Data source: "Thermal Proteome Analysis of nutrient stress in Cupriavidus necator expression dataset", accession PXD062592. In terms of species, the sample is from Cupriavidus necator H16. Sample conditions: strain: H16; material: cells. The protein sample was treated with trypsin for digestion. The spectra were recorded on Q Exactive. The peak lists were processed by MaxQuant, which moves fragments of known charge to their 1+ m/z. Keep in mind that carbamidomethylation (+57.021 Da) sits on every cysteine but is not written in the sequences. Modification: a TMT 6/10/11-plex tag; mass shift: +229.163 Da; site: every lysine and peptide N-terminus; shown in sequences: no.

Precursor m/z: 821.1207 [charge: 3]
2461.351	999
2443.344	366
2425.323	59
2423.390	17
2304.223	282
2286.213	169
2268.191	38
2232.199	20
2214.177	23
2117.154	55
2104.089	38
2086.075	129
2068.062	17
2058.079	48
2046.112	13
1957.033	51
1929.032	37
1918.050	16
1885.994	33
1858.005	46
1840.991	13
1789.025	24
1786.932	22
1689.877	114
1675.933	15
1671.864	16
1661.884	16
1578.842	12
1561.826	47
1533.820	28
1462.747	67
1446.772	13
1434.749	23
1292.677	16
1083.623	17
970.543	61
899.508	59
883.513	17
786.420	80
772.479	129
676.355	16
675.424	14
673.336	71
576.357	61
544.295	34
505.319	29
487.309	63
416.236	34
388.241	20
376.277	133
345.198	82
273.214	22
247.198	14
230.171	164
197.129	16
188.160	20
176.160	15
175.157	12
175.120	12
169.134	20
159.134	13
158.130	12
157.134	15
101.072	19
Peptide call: unidentified
Precursor neutral mass: 2460.340 Da